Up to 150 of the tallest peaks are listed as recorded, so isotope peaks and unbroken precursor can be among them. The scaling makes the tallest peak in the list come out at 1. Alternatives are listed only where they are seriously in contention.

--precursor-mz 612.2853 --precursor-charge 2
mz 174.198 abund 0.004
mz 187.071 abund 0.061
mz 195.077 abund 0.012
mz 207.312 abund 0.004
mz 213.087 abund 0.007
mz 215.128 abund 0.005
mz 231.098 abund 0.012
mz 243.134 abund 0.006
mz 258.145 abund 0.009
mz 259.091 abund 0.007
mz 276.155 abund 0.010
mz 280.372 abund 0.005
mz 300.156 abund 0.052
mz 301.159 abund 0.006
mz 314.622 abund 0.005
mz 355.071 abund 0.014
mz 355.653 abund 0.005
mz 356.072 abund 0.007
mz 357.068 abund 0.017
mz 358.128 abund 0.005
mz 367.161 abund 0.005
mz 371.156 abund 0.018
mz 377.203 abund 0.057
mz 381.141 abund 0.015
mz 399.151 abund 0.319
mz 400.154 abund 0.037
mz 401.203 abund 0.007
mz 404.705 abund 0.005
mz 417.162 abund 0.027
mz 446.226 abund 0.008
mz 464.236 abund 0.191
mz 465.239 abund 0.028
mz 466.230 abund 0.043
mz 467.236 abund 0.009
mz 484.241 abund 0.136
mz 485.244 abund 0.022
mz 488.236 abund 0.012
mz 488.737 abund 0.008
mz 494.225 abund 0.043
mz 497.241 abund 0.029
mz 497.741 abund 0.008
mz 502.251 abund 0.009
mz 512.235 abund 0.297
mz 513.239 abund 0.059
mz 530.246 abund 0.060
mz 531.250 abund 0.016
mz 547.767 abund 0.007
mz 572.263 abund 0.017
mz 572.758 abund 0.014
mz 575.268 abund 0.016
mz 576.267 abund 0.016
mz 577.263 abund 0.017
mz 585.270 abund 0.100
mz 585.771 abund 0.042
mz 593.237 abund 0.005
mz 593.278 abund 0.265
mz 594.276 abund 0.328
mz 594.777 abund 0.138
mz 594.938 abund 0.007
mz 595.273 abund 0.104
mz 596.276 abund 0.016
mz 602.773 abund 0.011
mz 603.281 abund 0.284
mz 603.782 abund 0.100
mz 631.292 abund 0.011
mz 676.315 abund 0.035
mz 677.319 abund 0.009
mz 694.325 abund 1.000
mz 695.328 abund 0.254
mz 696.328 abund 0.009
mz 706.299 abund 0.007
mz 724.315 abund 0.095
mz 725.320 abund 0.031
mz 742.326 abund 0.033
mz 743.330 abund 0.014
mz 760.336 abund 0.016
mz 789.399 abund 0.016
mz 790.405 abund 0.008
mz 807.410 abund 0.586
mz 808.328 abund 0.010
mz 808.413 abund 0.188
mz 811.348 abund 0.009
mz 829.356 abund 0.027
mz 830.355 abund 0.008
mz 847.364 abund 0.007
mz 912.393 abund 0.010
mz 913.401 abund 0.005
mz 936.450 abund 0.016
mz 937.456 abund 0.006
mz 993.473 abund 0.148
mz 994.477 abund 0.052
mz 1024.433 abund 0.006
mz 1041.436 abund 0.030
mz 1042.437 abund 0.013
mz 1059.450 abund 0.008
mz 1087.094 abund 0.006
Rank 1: ETGEITESTEK
P(correct): 99%
Alternatives: none
Modifications: none | Chemical formula: C49H82N12O24 | Calculated mass: 1222.5565 Da | Explained intensity: 76% | Backbone bonds with an ion: 9 of 10 | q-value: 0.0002 | From protein: Chaperone protein ClpB (clpB, Q99VB5) | Position in protein: 735-745 | Taxon: Staphylococcus aureus | Stretches of unproven order: E10-K11
Peak identities: y6 at 694.325, y7 at 807.410, b4-H2O at 399.151, b5-H2O at 512.235, prec-H2O 2+ at 603.281, y5 at 593.278, y6 M+1 at 695.328, y4 at 464.236, y7 M+1 at 808.413, y9 at 993.473, prec-H2O 2+ M+1 at 603.782, GE internal at 187.071, b5 at 530.246, b5-H2O M+1 at 513.239, y3 at 377.203, GEI internal at 300.156, y9 M+1 at 994.477, b4-H2O M+1 at 400.154, y6-H2O at 676.315, b7-H2O at 742.326, y9 2+ at 497.241, y4 M+1 at 465.239, b8-H2O at 829.356, b4 at 417.162, b7 at 760.336, b5 M+1 at 531.250, y5-H2O at 575.268, y8 at 936.450, y7-H2O at 789.399, b7-H2O M+1 at 743.330, b2 at 231.098, y9-H2O 2+ at 488.236, b6 at 631.292, y2 at 276.155, a5 at 502.251, y6-H2O M+1 at 677.319, y2-H2O at 258.145, y6 M+2 at 696.328, y7-H2O M+1 at 790.405, y9-H2O 2+ M+1 at 488.737, b10-H2O at 1059.450, y9 2+ M+1 at 497.741, b8-H2O M+1 at 830.355, y4-H2O at 446.226, b2-H2O at 213.087, y10 2+ at 547.767, b8 at 847.364, TGEI internal at 401.203, GEI internal M+1 at 301.159, y8 M+1 at 937.456, EI internal at 243.134

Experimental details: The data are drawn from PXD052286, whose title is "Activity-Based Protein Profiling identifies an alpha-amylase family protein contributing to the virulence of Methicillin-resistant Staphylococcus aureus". The sample analysed here came from Staphylococcus aureus. Activity-based protein profiling was used to find active retaining glycosidases in methicillin-resistant Staphylococcus aureus as possible drug targets. Live USA300 JE2 cells were labelled with a cocktail of three biotinylated glycosidase probes or with DMSO vehicle, in three biological replicates, and the probe-bound proteins were enriched on streptavidin and identified by LC-MS/MS. Candidate enzymes were then tested by CRISPRi silencing for growth, biofilm formation and virulence. Recorded for this sample: strain: USA300 JE2; material: cells; medium: tryptic soy agar with 100 mM MgCl2; time: 24 h growth; extract: streptavidin enrichment of probe-labelled proteins. Enzymatic digestion was performed using trypsin. Instrument used: LTQ Orbitrap. Fragmentation used: CID.